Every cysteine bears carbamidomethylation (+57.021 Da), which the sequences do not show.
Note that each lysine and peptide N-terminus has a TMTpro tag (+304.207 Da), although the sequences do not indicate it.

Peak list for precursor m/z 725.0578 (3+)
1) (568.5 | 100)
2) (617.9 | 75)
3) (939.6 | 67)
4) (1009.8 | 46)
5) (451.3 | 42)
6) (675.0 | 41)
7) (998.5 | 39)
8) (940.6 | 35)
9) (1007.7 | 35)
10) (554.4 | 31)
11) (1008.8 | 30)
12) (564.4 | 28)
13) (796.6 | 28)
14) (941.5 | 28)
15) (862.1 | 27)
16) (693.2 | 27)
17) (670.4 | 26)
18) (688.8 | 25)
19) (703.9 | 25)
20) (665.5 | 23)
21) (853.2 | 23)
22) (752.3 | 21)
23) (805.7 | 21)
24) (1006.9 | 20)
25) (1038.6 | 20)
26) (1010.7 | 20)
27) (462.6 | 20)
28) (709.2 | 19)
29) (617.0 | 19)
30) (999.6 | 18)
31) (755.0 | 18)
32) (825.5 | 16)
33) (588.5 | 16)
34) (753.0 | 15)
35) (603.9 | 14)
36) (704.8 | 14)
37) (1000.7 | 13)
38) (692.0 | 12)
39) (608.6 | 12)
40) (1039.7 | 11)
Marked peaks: 451.3: y1 | 564.4: y2 | 568.5: b8^2 | 588.5: y7^2 | 617.0: y8^2 | 617.9: b9^2 | 665.5: y3 | 670.4: b3 | 675.0: b10^2 | 709.2: y10^2 | 752.3: y11^2 | 755.0: b11^2 | 796.6: b12-H2O^2 | 805.7: b12^2 | 825.5: y4 | 862.1: b13^2 | 939.6: y5 | 940.6: y5 M+1 | 998.5: b7 | 999.6: b7 M+1 | 1038.6: y6 | 1039.7: y6 M+1
Leading candidate: YSN(+0.98)SALGHVNCTIK
How sure: probable, 95%
Mods: deamidation on N3 | Molecular formula: C82[13C]14H155N21[15N]4O29S | Monoisotopic mass: 2172.1494 Da | Explained intensity: 63% | Backbone bonds with an ion: 10 of 13 | Source protein: Reticulon-4 (RTN4, Q9NQC3) | Measured neutral mass: 2172.152 Da | Stretches of unproven order: Y1-N3, A5-L6

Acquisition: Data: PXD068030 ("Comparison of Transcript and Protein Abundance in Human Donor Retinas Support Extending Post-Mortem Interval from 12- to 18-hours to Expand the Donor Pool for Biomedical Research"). The sample was prepared from Homo sapiens. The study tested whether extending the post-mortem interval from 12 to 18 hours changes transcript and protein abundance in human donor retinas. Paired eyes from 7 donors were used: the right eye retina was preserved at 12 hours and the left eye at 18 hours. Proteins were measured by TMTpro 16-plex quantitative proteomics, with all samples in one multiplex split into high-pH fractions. Sample conditions: material: retina (macular punch inferior to fovea); mixed in multiplex: post-mortem interval 12 h and 18 h, 7 donors; fraction: high pH fraction 27% acetonitrile. Protease used: trypsin. MS instrument: Orbitrap Eclipse | fragmentation: CID. Expect fragment mass errors of up to 0.5 m/z.